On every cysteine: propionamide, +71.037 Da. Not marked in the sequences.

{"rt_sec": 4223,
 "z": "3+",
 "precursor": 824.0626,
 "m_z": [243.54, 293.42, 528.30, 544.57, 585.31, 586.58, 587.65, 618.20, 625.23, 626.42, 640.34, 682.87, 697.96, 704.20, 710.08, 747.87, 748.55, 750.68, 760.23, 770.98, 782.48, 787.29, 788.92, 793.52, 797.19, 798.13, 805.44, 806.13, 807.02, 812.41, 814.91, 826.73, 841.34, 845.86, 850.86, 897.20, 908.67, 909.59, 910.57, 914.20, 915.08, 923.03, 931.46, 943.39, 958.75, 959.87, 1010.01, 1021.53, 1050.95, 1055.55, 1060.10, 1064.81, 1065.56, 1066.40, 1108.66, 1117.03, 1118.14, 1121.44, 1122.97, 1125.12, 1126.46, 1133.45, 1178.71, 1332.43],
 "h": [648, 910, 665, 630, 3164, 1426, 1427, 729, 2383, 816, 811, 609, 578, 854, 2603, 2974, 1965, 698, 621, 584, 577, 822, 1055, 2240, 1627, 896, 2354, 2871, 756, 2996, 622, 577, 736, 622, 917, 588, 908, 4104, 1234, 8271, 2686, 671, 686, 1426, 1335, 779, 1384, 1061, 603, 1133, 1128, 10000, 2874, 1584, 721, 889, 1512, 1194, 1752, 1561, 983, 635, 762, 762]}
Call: GYMTTVHAYTGDQMTLDGPQRK (high)
PTMs: none
Elemental formula: C105H164N30O35S2
Precursor error: +9.8 ppm
Intensity explained: 31%
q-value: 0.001
Protein's organism: Eubacterium maltosivorans
Observed mass: 2469.166 Da
Order not shown by the fragments: G1-Y2, H7-A8, Y9-M14, T15-D17, P19-K22
Fragment ions: 528.30 y4, 585.31 y5, 640.34 b12-H2O++, 704.20 b13-H2O++, 750.68 y20+++, 805.44 y14++, 897.20 y8-NH3, 909.59 y16++, 914.20 y8, 915.08 y8 isotope, 943.39 b17++, 958.75 y17++, 1050.95 y19-H2O++, 1060.10 y19++, 1125.12 b10 or y20++

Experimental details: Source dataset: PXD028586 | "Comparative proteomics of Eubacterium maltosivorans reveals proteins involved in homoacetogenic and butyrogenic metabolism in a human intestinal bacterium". Sample: Eubacterium maltosivorans. Cells harvested at late exponential phase; in-stage-tip preparation with DTT reduction, acrylamide alkylation, on-tip trypsin digestion on C18 membranes; nanoLC-MS/MS on an LTQ-Orbitrap XL. Sample details: material: cells; time: late exponential phase. The protease used was trypsin. Fragment ions were generated by CID. Fragment masses are of low resolution, good to about 0.5 m/z.